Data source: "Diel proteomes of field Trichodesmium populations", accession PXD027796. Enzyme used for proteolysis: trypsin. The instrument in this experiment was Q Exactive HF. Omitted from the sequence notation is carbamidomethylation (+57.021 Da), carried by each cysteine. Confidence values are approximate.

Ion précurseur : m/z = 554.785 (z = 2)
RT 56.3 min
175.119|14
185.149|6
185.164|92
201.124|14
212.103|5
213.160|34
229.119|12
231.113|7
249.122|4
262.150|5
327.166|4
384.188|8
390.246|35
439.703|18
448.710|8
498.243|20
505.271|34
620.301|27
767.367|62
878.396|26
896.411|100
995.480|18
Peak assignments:
175.119	y1 +R
262.150	y2 +S
390.246	y3 +K
505.271	y4 +D
620.301	y5 +D
767.367	y6 +F
384.188	y6^2+
896.411	y7 +E
448.710	y7^2+
995.480	y8 +V
498.243	y8^2+
213.160	b2 +IV
878.396	y7-H2O
439.703	y7-H2O^2+
185.164	a2
201.124	internal VE-CO
229.119	internal VE
Candidate peptides:
#1 IVEFDDKSR - 99%
Matched intensity: 95%
Bonds covered: 8 of 8
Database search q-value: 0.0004
Measured neutral mass: 1107.555 Da
Residues whose order the peaks leave open: none